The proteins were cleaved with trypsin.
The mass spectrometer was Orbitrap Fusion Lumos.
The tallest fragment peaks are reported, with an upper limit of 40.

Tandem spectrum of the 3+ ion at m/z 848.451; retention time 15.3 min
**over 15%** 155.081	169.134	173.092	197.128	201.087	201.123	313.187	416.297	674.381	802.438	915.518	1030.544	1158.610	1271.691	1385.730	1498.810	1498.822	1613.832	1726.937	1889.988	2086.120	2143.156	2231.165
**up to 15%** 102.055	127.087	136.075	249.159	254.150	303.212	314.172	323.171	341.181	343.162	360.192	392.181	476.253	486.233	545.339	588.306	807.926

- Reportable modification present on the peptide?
  No, nothing to report.

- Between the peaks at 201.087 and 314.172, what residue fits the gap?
  The gap amounts to 113.085; the matching residue is leucine or isoleucine (L/I) at residue mass 113.084.

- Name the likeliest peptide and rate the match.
  AELSGPVYLDLNLQDIQEEIRK 99%

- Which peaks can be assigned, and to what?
  102.055  imm. E
127.087  internal-GP-CO
136.075  imm. Y
155.081  internal-GP
169.134  internal-PV-CO
173.092  a2+
197.128  internal-PV
201.087  b2+
201.123  internal-LS
254.150  internal-GPV
303.212  y2+
314.172  b3+
341.181  internal-SGPV
343.162  internal-DLN
360.192  internal-PVY
392.181  internal-YLD
416.297  y3+
545.339  y4+
588.306  internal-PVYLD
674.381  y5+
802.438  y6+
915.518  y7+
1030.544  y8+
1158.610  b11+
1271.691  y10+
1385.730  b13+
1498.822  y12+
1613.832  y13+
1726.937  y14+
1889.988  y15+
2086.120  y17+
2143.156  y18+